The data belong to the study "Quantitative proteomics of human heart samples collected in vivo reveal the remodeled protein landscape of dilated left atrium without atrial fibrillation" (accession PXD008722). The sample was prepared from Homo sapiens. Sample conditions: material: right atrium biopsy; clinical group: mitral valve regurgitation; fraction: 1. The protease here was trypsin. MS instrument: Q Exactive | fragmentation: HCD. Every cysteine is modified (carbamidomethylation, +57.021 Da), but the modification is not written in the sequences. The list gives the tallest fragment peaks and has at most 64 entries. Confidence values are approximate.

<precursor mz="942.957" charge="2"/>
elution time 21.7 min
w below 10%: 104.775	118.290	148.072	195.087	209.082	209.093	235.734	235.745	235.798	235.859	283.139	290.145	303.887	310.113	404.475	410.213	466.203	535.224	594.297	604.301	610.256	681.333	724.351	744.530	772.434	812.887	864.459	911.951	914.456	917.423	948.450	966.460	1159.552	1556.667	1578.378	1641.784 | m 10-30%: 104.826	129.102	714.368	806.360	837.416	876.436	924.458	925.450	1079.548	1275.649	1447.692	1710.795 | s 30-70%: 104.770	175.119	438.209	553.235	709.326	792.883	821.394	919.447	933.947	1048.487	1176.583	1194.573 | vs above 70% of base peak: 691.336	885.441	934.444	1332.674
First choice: DKGHDGVKELDSLNSDR
Conf.: 0.99
PTMs: none; Molecular formula: C76H125N25O31; Bonds covered: 14 of 16; Protein: D-beta-hydroxybutyrate dehydrogenase, mitochondrial (BDH1, Q02338); Residues: 90-106; Protein's organism: Homo sapiens; Neutral mass: 1883.899 Da
Peak labels:
ion	m/z
y16++	885.441
y12	1332.674
p-NH3++	934.444
y6	691.336
y15++	821.394
p-H2O++	933.947
b5	553.235
y10	1176.583
y1	175.119
y9	1048.487
b11	1194.573
y14++	792.883
b7	709.326
y8	919.447
b4	438.209
y13	1447.692
b16	1710.795
y7	806.360
b8	837.416
y16-H2O++	876.436
b10	1079.548
y11	1275.649
b8-H2O++	410.213
a7	681.333
y13++	724.351
b9	966.460
b6	610.256
y15	1641.784
b9-H2O	948.450
b5-H2O	535.224
GHD internal	310.113
y10-NH3	1159.552
y15-NH3++	812.887
b3-H2O	283.139
y2	290.145
GH internal	195.087
y5	604.301